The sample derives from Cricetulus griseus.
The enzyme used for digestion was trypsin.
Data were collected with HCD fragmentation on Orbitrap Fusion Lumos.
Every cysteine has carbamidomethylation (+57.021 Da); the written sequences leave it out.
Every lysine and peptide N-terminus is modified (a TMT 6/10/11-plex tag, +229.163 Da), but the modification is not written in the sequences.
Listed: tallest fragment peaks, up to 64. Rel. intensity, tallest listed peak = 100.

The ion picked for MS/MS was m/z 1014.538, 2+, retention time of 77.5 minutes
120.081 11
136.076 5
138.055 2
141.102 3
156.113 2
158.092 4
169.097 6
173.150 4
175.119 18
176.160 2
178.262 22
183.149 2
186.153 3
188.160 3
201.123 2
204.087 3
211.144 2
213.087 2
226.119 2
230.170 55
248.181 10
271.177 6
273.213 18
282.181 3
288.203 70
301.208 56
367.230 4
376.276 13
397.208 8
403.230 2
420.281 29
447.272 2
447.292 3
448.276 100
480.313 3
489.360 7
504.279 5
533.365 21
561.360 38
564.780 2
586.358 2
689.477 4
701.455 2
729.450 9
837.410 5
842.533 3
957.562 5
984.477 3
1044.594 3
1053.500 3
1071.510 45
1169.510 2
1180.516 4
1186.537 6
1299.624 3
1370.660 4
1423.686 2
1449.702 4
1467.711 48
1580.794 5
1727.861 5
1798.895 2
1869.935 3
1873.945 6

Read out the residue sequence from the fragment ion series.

The uncharged mass of the precursor at m/z 1014.538 (2+) is 2027.061 Da.

The y ladder begins at 19.018 (water plus a proton) and is read from the C-terminus:
y1 175.119: +156.101 = R
y2 288.203: +113.084 = L/I
y3 403.230: +115.027 = D
y4 504.279: +101.049 = T
y ion 837.410: +333.131 = possibly F + W, or M(+15.99) + W (order not shown)
y ion 984.477: +147.067 = F
y ion 1071.510: +87.033 = S
y ion 1186.537: +115.027 = D
y ion 1299.624: +113.087 = L/I
y ion 1370.660: +71.036 = A
y ion 1467.711: +97.051 = P
y ion 1580.794: +113.083 = L/I
y ion 1727.861: +147.067 = F
Beyond the last y ion, up to the whole peptide (MH+): 300.21 = A with the terminal +229.16

b series, N-terminal end first, starting from the mass of a proton (1.007):
b1 301.208: +300.201 = A with the terminal +229.16
b2 448.276: +147.068 = F
b3 561.360: +113.084 = L/I
b5 729.450: +168.090 = possibly A + P (order not shown)
b6 842.533: +113.083 = L/I
b7 957.562: +115.029 = D
b8 1044.594: +87.032 = S

Reading, N- to C-terminus: AFLPALDSF[gap 333.131]TDLR (unresolved stretches are given as masses). Each L may be isoleucine.

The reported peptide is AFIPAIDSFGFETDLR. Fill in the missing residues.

Gap 333.131 -> GFE (333.132)
Peptide mass: 2027.057 Da (calculated).

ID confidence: confident
Peak annotations: imm F at 120.081, internal PA-CO at 141.102, y1-NH3 at 158.092, internal PA at 169.097, y1 at 175.119, internal IP-CO at 183.149, internal IP at 211.144, cleaved tag at 230.170, y2-NH3 at 271.177, a1 at 273.213, internal IPA at 282.181, y2 at 288.203, b1 at 301.208, internal PAID at 397.208, y3 at 403.230, a2 at 420.281, b2 at 448.276, y4 at 504.279, a3 at 533.365, b3 at 561.360, a5 at 701.455, b5 at 729.450, y7 at 837.410, b6 at 842.533, b7 at 957.562, y8 at 984.477, b8 at 1044.594, y9-H2O at 1053.500, y9 at 1071.510, y10-NH3 at 1169.510, y10 at 1186.537, y11 at 1299.624, y12 at 1370.660, y13-H2O at 1449.702, y13 at 1467.711, y14 at 1580.794, y15 at 1727.861